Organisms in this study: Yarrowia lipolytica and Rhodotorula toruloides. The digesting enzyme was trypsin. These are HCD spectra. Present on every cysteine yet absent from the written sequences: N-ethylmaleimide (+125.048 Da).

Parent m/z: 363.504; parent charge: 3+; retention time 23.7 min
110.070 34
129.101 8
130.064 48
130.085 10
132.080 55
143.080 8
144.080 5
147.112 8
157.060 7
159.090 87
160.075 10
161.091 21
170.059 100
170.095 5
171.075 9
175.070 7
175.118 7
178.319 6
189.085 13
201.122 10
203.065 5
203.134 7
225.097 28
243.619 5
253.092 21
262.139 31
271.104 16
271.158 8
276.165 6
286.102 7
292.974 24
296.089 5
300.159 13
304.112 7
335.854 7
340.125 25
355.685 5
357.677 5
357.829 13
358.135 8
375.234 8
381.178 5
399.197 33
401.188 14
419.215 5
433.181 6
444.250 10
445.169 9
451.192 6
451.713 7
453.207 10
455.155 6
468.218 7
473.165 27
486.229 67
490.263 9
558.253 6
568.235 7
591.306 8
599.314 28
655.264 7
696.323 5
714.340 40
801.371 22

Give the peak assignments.
147.112 -> y1 +K | 262.139 -> y2 +D | 399.197 -> y3 +H | 486.229 -> y4 +S | 243.619 -> y4 2+ | 599.314 -> y5 +L | 300.159 -> y5 2+ | 714.340 -> y6 +D | 357.677 -> y6 2+ | 801.371 -> y7 +S | 401.188 -> y7 2+ | 451.713 -> y8 2+ +T | 129.101 -> y1-H2O | 130.085 -> y1-NH3 | 468.218 -> y4-H2O | 696.323 -> y6-H2O | 357.829 -> precursor-NH3 3+ | 161.091 -> internal-TS-CO | 171.075 -> internal-TS-H2O | 175.070 -> internal-SD-CO | 189.085 -> internal-TS | 201.122 -> internal-LS | 203.065 -> internal-SD | 225.097 -> internal-SH | 253.092 -> internal-HD | 286.102 -> internal-TSD-H2O | 304.112 -> internal-TSD | 340.125 -> internal-SHD | 453.207 -> internal-DLSH | 110.070 -> imm(H) | 159.090 -> imm(W)

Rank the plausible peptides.
WTSDLSHDK 0.99

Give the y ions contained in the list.
y1, y2, y3, y4, y5, y6, y7 and y8.

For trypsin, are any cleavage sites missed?
It has none.

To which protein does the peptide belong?
Egghead protein (Zeste-white 4 protein), glycosyltransferase family 2 protein (Rt10032_c01g0358, A0A511K7L8, Rhodotorula toruloides), residues 786 to 794 (shared; other genes: 3).

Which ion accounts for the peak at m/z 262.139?
The annotation at m/z 262.139 is y2, which stands for the last 2 residues (DK), charge 1+.